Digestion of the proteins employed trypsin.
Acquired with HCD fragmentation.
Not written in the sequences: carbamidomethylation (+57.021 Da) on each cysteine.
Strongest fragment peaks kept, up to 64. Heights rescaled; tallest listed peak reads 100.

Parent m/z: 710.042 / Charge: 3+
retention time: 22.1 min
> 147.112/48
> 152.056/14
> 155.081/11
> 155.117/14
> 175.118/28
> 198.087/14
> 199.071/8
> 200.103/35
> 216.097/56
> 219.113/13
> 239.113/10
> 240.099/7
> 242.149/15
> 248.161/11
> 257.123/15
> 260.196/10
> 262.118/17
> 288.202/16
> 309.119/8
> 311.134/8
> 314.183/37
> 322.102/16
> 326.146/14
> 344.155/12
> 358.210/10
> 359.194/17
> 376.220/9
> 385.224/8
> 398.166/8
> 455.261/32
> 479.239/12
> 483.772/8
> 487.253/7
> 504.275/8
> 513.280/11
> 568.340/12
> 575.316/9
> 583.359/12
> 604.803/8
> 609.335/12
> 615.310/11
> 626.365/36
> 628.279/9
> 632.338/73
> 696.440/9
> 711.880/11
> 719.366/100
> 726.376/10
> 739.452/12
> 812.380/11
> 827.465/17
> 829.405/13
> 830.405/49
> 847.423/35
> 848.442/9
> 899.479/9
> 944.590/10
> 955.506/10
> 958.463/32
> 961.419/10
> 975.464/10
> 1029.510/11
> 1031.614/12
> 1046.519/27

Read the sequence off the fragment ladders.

In neutral form, the 3+ precursor at m/z 710.042 has a mass of 2127.104 Da.

y ladder, starting at 19.018 for water plus a proton, read from the C-terminus:
y1 147.112: +128.094 = K
y2 248.161: +101.049 = T
y3 376.220: +128.059 = Q
y4 504.275: +128.055 = Q
y5 575.316: +71.041 = A
y6 632.338: +57.022 = G
y7 719.366: +87.028 = S
y8 847.423: +128.057 = Q
y10 1046.519: +199.096 = a gap that could be A + Q
Subtract the last y ion from the whole peptide (MH+): 1081.59 = an open gap

b ions in order from the N-terminus, measured from a proton (1.007):
b 314.183: +313.176 = an open gap
b 385.224: +71.041 = A
b 513.280: +128.056 = Q
b 626.365: +113.085 = L/I
b 739.452: +113.087 = L/I

From b 739.452, y 1046.519 and the neutral mass: 343.15 = an open gap

Sequence with mass gaps: [313.176]AQLL[343.15][199.096]QSGAQQTK. Each L may be isoleucine.

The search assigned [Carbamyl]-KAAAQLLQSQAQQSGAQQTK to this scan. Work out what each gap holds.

313.176 Da is [Carbamyl]-KAA, whose residues add up to 313.175.
343.15 Da is QSQ, whose residues add up to 343.149.
199.096 Da is AQ, whose residues add up to 199.096.
Calculated mass 2127.103 Da; observed 2127.104 Da.

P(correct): 0.99
Peak identities:
- y1, 147.112
- y2, 248.161
- y3, 376.220
- y4, 504.275
- y5, 575.316
- y6, 632.338
- y7, 719.366
- y8, 847.423
- y10, 1046.519
- b3, 314.183
- b4, 385.224
- b5, 513.280
- b6, 626.365
- b7, 739.452
- y3-H2O, 358.210
- y3-NH3, 359.194
- y4-NH3, 487.253
- y6-NH3, 615.310
- y8-H2O, 829.405
- y8-NH3, 830.405
- y9-NH3, 958.463
- y9-H2O++, 479.239
- y10-NH3, 1029.510
- b6-NH3, 609.335
- internal-QS-H2O, 198.087
- internal-AQ, 200.103
- internal-QS, 216.097
- internal-QL, 242.149
- internal-QQ, 257.123
- internal-QSQ-H2O, 326.146
- internal-QSQ, 344.155